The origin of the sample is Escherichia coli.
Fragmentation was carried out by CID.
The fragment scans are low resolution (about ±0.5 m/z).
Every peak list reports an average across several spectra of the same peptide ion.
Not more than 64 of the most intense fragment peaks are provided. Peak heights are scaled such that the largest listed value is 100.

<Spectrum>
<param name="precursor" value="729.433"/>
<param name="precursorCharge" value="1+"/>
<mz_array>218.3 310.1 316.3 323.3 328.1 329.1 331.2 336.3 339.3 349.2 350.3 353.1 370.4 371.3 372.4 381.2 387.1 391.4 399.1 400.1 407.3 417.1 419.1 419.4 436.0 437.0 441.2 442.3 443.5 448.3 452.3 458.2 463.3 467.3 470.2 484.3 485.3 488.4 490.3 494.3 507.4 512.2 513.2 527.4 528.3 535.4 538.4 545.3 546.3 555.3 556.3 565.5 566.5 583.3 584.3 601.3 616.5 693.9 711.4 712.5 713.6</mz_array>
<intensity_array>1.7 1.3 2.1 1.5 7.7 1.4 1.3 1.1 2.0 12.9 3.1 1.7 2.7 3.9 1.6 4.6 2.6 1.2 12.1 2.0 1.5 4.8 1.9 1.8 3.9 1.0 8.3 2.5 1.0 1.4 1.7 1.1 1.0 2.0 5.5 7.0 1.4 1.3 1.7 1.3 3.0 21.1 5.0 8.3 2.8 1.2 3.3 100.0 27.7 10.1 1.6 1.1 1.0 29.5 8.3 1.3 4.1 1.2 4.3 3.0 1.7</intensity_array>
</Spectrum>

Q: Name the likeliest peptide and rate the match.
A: LAPVMAK
Estimated confidence: 99%

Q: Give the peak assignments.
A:
* 349.2 = y3 +MAK
* 545.3 = y5 +PV
* 512.2 = b5
* 583.3 = b6 +A
* 555.3 = a6
* 350.3 = y3 13C
* 513.2 = b5 13C
* 546.3 = y5 13C
* 584.3 = b6 13C

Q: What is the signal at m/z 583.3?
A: m/z 583.3 is due to b6, that is, the first 6 residues (LAPVMA), charge 1+.

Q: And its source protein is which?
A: Anaerobic glycerol-3-phosphate dehydrogenase subunit A (glpA, P0A9C0), residues 298 to 304.

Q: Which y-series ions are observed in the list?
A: y3 and y5.